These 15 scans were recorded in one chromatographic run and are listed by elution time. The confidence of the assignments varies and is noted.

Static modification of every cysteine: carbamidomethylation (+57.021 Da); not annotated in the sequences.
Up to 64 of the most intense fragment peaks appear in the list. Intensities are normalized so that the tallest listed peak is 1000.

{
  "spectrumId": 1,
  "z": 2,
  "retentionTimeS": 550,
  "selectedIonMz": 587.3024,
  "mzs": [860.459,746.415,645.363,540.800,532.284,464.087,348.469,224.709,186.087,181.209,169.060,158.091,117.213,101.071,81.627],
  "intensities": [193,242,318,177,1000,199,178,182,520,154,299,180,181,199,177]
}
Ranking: {"GQQNTITAQGR": 0.99}
Mods: none | Molecular formula: C46H80N18O18 | Monoisotopic mass: 1172.5898 Da | Error: +0.4 ppm | Backbone bonds with an ion: 5 of 10 | Measured neutral mass: 1172.590 Da
Matched peaks:
101.07 → Imm-Q
158.09 → a2
169.06 → b2-NH3
186.09 → b2
532.28 → y5
645.36 → y6
746.42 → y7
860.46 → y8

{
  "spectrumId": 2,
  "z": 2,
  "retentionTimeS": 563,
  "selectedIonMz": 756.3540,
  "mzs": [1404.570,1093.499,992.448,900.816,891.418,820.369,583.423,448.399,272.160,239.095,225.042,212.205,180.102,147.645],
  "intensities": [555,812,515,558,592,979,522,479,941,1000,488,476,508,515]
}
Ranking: {"SAIM(ox)TTATQTNNDK": 0.90}
Mods: oxidation on M4 | Molecular formula: C59H102N18O26S | Monoisotopic mass: 1510.6933 Da | Error: +0.1 ppm | Backbone bonds with an ion: 5 of 13 | Measured neutral mass: 1510.693 Da
Matched peaks:
272.16 → b3
820.37 → y7
891.42 → y8
992.45 → y9
1093.50 → y10

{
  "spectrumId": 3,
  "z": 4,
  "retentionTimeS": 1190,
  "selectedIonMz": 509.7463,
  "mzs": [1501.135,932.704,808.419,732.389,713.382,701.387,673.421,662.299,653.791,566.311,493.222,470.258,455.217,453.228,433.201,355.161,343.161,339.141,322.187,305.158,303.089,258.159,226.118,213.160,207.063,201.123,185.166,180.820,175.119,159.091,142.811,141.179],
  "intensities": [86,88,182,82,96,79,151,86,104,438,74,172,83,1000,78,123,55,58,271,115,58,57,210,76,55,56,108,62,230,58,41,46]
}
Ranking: {"GSGHTAENKPQESFIMFR": 0.90}
Mods: none | Molecular formula: C88H134N26O28S | Monoisotopic mass: 2034.9582 Da | Error: -1.0 ppm | Backbone bonds with an ion: 6 of 17 | Protein: Serine carboxypeptidase-like 11 (SCPL11, Q2V465) | Measured neutral mass: 2034.956 Da
Matched peaks:
175.12 → y1
226.12 → int. PQ
305.16 → y2-NH3
322.19 → y2
339.14 → b4
355.16 → int. PQE
453.23 → y3
566.31 → y4
653.79 → b13-NH3++
662.30 → b13++
713.38 → y5

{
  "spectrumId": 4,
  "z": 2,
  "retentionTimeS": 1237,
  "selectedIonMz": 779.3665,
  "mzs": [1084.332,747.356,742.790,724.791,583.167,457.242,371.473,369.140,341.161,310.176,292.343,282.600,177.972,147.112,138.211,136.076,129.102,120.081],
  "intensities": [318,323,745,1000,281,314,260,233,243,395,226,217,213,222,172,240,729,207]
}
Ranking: {"KFSGEM(ox)EIYFYK": 0.90}
Mods: oxidation on M6 | Molecular formula: C74H104N14O21S | Monoisotopic mass: 1556.7221 Da | Error: -2.4 ppm | Backbone bonds with an ion: 3 of 11 | Measured neutral mass: 1556.718 Da
Matched peaks:
120.08 → Imm-F
129.10 → y1-H2O
136.08 → Imm-Y
147.11 → y1
310.18 → y2
457.24 → y3

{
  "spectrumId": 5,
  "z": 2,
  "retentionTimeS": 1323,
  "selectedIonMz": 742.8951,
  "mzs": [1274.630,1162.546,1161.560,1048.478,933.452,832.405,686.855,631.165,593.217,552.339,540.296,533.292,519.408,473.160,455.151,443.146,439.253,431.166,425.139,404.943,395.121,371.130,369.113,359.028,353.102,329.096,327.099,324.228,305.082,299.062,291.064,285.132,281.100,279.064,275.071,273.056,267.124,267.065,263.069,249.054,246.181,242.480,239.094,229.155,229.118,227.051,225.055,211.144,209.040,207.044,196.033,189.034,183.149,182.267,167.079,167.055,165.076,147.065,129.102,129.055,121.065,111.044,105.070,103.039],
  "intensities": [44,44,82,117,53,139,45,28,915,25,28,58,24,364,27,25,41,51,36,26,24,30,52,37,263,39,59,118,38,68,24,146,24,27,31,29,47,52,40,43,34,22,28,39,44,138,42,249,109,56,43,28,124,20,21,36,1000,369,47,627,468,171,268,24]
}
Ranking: {"IPLIDTPSDTGEVK": 0.90}
Mods: none | Molecular formula: C65H109N15O24 | Monoisotopic mass: 1483.7770 Da | Error: -0.9 ppm | Backbone bonds with an ion: 7 of 13 | Measured neutral mass: 1483.776 Da
Matched peaks:
129.10 → y1-H2O
183.15 → a2
211.14 → b2
229.16 → y2-NH3
246.18 → y2
324.23 → b3
533.29 → y5
552.34 → b5
832.41 → y8
933.45 → y9
1048.48 → y10
1161.56 → y11

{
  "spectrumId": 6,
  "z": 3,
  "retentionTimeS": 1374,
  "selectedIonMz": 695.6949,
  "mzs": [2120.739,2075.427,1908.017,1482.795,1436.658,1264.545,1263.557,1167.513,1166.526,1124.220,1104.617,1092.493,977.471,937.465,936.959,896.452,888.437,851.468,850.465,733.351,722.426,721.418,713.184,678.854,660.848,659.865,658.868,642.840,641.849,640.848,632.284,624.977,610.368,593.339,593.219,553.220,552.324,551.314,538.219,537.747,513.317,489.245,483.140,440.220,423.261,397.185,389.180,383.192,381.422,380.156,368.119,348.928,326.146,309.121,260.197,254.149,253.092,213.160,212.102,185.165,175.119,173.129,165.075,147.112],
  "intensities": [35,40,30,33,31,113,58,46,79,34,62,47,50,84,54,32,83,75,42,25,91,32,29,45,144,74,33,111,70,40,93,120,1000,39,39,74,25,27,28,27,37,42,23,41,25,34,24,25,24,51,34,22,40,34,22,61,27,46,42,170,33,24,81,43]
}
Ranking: {"IVPGGNAASLLDHDDPPQIR": 0.85, "other": 0.15}
Mods: none | Molecular formula: C90H145N27O30 | Monoisotopic mass: 2084.0651 Da | Error: -1.1 ppm | Backbone bonds with an ion: 7 of 19 | Measured neutral mass: 2084.063 Da
Matched peaks:
175.12 → y1
185.17 → a2
212.10 → int. PGG
213.16 → b2
254.15 → int. VPG
326.15 → int. PGGN
368.12 → int. DHD
397.19 → int. PGGNA
489.25 → y8++
513.32 → y4
537.75 → y9-H2O++
593.34 → y5-NH3
610.37 → y5
624.98 → y18+++
888.44 → y17++
936.96 → y18++
937.47 → y18++ 13C
977.47 → y8
1092.49 → y9

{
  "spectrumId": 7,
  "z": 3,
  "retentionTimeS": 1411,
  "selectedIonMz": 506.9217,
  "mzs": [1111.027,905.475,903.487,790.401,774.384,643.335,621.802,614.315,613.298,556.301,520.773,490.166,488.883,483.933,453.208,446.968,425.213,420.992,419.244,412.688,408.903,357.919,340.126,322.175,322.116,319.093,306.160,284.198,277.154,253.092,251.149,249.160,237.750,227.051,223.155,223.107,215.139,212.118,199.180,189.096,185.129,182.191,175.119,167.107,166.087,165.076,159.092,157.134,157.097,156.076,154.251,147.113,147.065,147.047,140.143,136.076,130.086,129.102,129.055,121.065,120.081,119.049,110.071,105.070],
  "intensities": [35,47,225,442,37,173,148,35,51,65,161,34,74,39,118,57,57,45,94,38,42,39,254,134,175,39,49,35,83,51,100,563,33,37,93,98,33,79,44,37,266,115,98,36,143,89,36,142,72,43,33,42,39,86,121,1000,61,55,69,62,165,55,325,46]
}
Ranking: {"YISDHLFSHLMR": 0.99}
Mods: none | Molecular formula: C69H103N19O18S | Monoisotopic mass: 1517.7449 Da | Error: -1.1 ppm | Backbone bonds with an ion: 9 of 11 | Measured neutral mass: 1517.743 Da
Matched peaks:
110.07 → Imm-H
120.08 → Imm-F
136.08 → Imm-Y
175.12 → y1
223.16 → int. HL-CO
249.16 → a2
251.15 → int. HL
253.09 → int. DH
277.15 → b2
306.16 → y2
322.12 → int. SDH-H2O
322.18 → y5++
340.13 → int. SDH
419.24 → y3
453.21 → int. ISDH
520.77 → y8++
556.30 → y4
613.30 → y10-NH3++
621.80 → y10++
643.34 → y5
790.40 → y6
903.49 → y7

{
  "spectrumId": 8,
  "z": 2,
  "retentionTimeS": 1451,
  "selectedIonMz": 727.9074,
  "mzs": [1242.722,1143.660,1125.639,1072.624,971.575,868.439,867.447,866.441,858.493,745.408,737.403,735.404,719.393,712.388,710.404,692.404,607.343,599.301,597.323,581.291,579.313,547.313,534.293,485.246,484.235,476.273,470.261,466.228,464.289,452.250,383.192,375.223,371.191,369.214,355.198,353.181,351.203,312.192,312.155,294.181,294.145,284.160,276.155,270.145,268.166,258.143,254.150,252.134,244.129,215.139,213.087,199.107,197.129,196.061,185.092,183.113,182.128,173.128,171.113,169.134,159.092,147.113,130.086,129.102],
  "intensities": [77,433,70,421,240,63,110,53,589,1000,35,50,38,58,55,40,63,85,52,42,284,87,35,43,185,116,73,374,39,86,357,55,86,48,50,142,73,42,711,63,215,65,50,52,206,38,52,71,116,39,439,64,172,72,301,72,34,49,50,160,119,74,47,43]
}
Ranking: {"DPVATILPTATVEK": 0.99}
Mods: none | Molecular formula: C65H111N15O22 | Monoisotopic mass: 1453.8028 Da | Error: -1.8 ppm | Backbone bonds with an ion: 11 of 13 | Measured neutral mass: 1453.800 Da
Matched peaks:
129.10 → y1-H2O
130.09 → y1-NH3
147.11 → y1
169.13 → int. PV-CO
171.11 → int. VA
185.09 → a2
197.13 → int. PV
199.11 → int. PT
213.09 → b2
215.14 → int. TI
252.13 → int. PTA-H2O
258.14 → y2-H2O
268.17 → int. PVA
270.15 → int. PTA
276.16 → y2
284.16 → a3
294.15 → b3-H2O
294.18 → int. LPT-H2O
312.16 → b3
312.19 → int. LPT
355.20 → a4
369.21 → int. PVAT
371.19 → int. PTAT
375.22 → y3
383.19 → b4
466.23 → b5-H2O
470.26 → int. PTATV
476.27 → y4
484.24 → b5
547.31 → y5
579.31 → b6-H2O
597.32 → b6
599.30 → int. PTATVE
710.40 → b7
719.39 → precursor-NH3++
745.41 → y7
858.49 → y8
971.58 → y9
1072.62 → y10
1143.66 → y11
1242.72 → y12

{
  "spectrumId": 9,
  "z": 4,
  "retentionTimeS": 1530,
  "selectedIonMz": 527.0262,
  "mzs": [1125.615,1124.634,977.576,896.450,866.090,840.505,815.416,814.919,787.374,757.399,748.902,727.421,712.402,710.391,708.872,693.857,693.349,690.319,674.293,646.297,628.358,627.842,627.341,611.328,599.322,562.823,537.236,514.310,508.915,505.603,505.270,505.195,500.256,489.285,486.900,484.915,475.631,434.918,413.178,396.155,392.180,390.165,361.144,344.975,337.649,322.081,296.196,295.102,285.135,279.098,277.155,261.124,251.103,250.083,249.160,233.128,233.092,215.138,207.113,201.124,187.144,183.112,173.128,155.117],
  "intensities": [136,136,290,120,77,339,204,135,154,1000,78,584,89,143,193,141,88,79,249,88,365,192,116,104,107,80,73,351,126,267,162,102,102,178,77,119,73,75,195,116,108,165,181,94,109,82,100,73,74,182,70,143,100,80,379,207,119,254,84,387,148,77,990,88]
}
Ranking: {"LSLYDPYEFHIVNPNRK": 0.99}
Mods: none | Molecular formula: C98H145N25O27 | Monoisotopic mass: 2104.0742 Da | Error: +0.7 ppm | Backbone bonds with an ion: 12 of 16 | Measured neutral mass: 2104.076 Da
Matched peaks:
173.13 → a2
183.11 → b2-H2O
201.12 → b2
233.13 → int. PY-CO
249.16 → int. LY-CO
251.10 → int. YD-CO
261.12 → int. PY
277.16 → int. LY
279.10 → int. YD
285.14 → int. FH
296.20 → b3-H2O
390.17 → int. PYE
392.18 → int. LYD
489.29 → y8++
505.20 → int. DPYE
505.27 → y12+++
505.60 → y12+++ 13C
514.31 → y4
537.24 → int. PYEF
562.82 → y9++
611.33 → y5-NH3
627.34 → y10++
628.36 → y5
674.29 → int. PYEFH
708.87 → y11++
710.39 → y6-NH3
727.42 → y6
757.40 → y12++
787.37 → int. PYEFHI
814.92 → y13++
815.42 → y13++ 13C
840.51 → y7
896.45 → y14++
977.58 → y8
1124.63 → y9

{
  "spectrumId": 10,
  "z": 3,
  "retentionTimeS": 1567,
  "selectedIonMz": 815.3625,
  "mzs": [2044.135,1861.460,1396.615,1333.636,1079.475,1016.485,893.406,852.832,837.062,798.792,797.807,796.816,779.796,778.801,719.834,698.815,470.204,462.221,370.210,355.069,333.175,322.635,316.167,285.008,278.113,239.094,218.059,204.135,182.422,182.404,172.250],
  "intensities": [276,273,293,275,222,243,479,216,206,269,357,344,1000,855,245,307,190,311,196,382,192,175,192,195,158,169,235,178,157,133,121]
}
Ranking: {"GCPSGGVGVYNPGYWGM(ox)NIEEGK": 0.90}
Mods: oxidation on M17 | Molecular formula: C106H154N28O35S2 | Monoisotopic mass: 2443.0573 Da | Error: +3.4 ppm | Backbone bonds with an ion: 7 of 22 | Measured neutral mass: 2443.066 Da
Matched peaks:
204.14 → y2
218.06 → b2
333.18 → y3
462.22 → y4
698.82 → y12++
893.41 → y8
1079.48 → y9
1396.62 → y12

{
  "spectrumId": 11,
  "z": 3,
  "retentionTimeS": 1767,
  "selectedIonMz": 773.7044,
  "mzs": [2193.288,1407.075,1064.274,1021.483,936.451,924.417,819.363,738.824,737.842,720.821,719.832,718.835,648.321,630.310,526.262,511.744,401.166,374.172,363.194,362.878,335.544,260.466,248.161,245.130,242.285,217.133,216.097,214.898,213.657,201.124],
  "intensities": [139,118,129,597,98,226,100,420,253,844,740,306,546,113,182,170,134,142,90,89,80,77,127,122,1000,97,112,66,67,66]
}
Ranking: {"TNLNTYEVSIYPFEPSTDTK": 0.90}
Mods: none | Molecular formula: C104H155N23O37 | Monoisotopic mass: 2318.0954 Da | Error: -1.7 ppm | Backbone bonds with an ion: 4 of 19 | Protein: Jacalin-related lectin 34 (JAL34, O04310) | Measured neutral mass: 2318.091 Da
Matched peaks:
216.10 → b2
248.16 → y2
374.17 → int. PFE
401.17 → int. PSTD
526.26 → b5-H2O
630.31 → y6-H2O
648.32 → y6
819.36 → b7-NH3
1021.48 → y9

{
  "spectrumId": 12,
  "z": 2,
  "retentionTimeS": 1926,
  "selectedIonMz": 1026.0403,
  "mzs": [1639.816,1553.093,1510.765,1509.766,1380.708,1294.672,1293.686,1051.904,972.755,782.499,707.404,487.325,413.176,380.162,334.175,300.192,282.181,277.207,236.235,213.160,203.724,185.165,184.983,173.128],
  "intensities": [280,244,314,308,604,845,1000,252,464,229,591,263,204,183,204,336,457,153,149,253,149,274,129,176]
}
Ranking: {"LVSIEESPDGGFIGYLQVK": 0.90}
Mods: none | Molecular formula: C94H147N21O30 | Monoisotopic mass: 2050.0623 Da | Error: +1.8 ppm | Backbone bonds with an ion: 7 of 18 | Measured neutral mass: 2050.066 Da
Matched peaks:
185.17 → a2
213.16 → b2
282.18 → b3-H2O
300.19 → b3
334.18 → int. IGY
487.33 → y4
707.40 → y6
1293.69 → y12
1380.71 → y13
1509.77 → y14
1510.77 → y14 13C

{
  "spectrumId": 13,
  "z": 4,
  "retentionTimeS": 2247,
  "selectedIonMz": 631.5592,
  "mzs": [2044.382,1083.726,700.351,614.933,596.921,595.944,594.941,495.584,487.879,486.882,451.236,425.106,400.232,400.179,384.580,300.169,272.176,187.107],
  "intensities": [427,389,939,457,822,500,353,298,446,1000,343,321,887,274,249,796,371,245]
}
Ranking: {"LWFDPTSDFHTYSILWNPQR": 0.60, "other": 0.40}
Measured neutral mass: 2522.208 Da
Matched peaks:
272.18 → a2
300.17 → b2
400.23 → y3
700.35 → y5

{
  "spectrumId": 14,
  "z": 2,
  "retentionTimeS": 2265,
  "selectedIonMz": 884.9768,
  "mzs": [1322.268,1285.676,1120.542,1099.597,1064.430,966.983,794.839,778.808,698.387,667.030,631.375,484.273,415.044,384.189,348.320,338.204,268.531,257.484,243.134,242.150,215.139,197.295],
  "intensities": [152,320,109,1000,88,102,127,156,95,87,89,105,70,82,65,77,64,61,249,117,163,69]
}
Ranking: {"ELLQWPIEEIETLR": 0.90}
Mods: none | Molecular formula: C81H129N19O25 | Monoisotopic mass: 1767.9407 Da | Error: -0.9 ppm | Backbone bonds with an ion: 4 of 13 | Measured neutral mass: 1767.939 Da
Matched peaks:
215.14 → a2
242.15 → int. LQ
243.13 → b2
338.20 → b3-H2O
484.27 → b4
631.38 → y5
1099.60 → y9
1285.68 → y10

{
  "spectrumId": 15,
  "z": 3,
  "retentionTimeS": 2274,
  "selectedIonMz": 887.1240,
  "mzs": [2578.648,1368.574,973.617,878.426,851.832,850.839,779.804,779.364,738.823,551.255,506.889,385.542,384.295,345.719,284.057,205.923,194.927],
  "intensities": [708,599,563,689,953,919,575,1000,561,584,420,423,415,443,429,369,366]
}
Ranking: {"SDVYSFGVVM(ox)LELLTGRKPFDGGR": 0.60, "other": 0.40}
Measured neutral mass: 2658.350 Da
Matched peaks:
551.26 → y5

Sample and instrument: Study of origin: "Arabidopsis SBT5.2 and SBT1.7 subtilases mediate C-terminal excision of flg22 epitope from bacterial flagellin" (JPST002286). Conditions of this sample: organism: Arabidopsis thaliana; strain: Columbia; material: native 2D gel piece of submerged culture medium; genotype: wild type; medium: B5 liquid medium with 1% sucrose; extract: in-gel Lys-C/trypsin digest. The proteins underwent trypsin digestion. Note that the data were acquired on Q Exactive with HCD fragmentation.